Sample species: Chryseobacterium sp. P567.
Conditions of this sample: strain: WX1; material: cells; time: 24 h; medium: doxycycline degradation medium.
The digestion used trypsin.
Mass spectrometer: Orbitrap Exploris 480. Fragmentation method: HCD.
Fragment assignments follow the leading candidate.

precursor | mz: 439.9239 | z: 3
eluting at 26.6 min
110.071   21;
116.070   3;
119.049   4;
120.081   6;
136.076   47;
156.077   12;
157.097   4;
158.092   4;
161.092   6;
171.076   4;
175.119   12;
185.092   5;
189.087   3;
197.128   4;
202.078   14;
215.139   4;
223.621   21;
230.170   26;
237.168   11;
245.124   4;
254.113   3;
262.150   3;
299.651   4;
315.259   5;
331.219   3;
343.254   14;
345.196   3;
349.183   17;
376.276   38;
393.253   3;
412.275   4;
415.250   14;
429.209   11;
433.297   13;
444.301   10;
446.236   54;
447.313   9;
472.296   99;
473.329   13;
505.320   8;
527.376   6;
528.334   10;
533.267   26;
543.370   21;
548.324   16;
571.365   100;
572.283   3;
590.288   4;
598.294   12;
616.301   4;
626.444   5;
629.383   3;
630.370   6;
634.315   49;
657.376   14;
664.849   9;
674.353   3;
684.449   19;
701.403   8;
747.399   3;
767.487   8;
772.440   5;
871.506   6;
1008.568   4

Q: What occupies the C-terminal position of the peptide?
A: Arginine (R)

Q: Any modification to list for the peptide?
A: The answer is yes: a TMT 6/10/11-plex tag on the N-terminus.

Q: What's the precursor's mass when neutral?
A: The calculation (m/z − 1.00728) × 3 returns 1316.750 Da.

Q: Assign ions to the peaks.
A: 571.37 = b3, 472.30 = b2, 446.24 = y4, 634.32 = y6, 230.17 = whole tag, 533.27 = y5, 543.37 = a3, 223.62 = y4²⁺, 684.45 = b4, 349.18 = y3, 343.25 = b1, 175.12 = y1, 429.21 = y4-NH3, 444.30 = a2, 767.49 = b5-H2O, 161.09 = int(TS-CO), 315.26 = a1, 185.09 = int(SP), 157.10 = int(SP-CO), 616.30 = y6-H2O, 215.14 = int(IT), 158.09 = y1-NH3, 171.08 = int(TS-H2O), 245.12 = y2-NH3, 197.13 = int(IT-H2O), 747.40 = y7, 262.15 = y2, 189.09 = int(TS)

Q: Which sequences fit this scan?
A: [+229.1629]-IEVITSPSSR
Conf.: 99%
Runners-up: n/a

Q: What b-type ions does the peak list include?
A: b1, b2, b3 and b4.

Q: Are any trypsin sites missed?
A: Count: 0.

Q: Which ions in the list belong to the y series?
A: y1, y2, y3, y4, y5, y6 and y7.

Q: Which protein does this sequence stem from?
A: TonB-dependent receptor (EU348_06805, A0A411DKL4, Chryseobacterium indologenes), residues 127 to 136; number of other genes with the same peptide: 5.